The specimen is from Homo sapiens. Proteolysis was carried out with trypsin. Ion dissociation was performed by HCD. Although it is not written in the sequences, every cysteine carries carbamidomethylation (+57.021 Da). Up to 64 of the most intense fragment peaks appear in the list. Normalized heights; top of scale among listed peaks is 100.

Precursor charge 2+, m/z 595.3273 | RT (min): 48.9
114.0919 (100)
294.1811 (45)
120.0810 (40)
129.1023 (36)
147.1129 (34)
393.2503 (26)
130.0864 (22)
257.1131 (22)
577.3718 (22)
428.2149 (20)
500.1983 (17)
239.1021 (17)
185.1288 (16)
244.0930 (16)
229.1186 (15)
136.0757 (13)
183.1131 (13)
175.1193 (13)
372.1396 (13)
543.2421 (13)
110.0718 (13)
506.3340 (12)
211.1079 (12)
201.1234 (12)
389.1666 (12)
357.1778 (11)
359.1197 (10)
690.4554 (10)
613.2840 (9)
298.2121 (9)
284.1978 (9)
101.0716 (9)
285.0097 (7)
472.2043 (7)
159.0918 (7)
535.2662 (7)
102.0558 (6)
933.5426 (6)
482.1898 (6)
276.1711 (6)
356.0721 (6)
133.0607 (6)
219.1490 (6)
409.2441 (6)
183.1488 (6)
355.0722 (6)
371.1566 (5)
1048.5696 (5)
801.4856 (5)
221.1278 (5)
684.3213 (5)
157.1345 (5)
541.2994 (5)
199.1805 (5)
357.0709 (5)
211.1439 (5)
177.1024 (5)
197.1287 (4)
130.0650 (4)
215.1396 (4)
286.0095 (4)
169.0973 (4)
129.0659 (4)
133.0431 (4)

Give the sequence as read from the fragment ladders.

Neutral mass 1188.640 Da (precursor m/z 595.3273, 2+).

y series from the C-terminal end, starting value H2O + H+ (19.018):
y1 147.1129: +128.0951 = K
y2 294.1811: +147.0682 = F
y3 393.2503: +99.0692 = V
y4 506.3340: +113.0837 = L/I
y5 577.3718: +71.0378 = A
y6 690.4554: +113.0836 = L/I
y8 933.5426: +243.0872 = possibly D + Q, or E + N, or G + W (order not shown)
y9 1048.5696: +115.0270 = D
MH+ exceeds the last y ion by 141.08, corresponding to V with the terminal +42.01

With a proton (1.007) as the starting point, the b ladder from the N-terminus reads:
b2 257.1131: +256.1058 = perhaps Q + Q
b3 372.1396: +115.0265 = D
b4 500.1983: +128.0587 = Q
b5 613.2840: +113.0857 = L/I
b6 684.3213: +71.0373 = A

matched_peptide = (+42.01)-VDDQIAIVFK; calculated_mass = 1188.639 Da. The steps do not tell L from I, so the letters chosen there are not shown by the ladders.

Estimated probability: 0.99
Interpreted peaks:
mz,ion
101.07,immonium Q
114.09,a1
120.08,immonium F
129.10,y1-H2O
130.09,y1-NH3
147.11,y1
157.13,int. IA-CO
185.13,int. IA
229.12,a2
239.10,b2-H2O
244.09,int. DQ
257.11,b2
276.17,y2-H2O
284.20,int. AIV
294.18,y2
298.21,int. IAI
357.18,int. DQI
359.12,int. DDQ
372.14,b3
393.25,y3
428.21,int. DQIA
472.20,a4
482.19,b4-H2O
500.20,b4
506.33,y4
577.37,y5
613.28,b5
684.32,b6
690.46,y6
801.49,y7-NH3
933.54,y8
1048.57,y9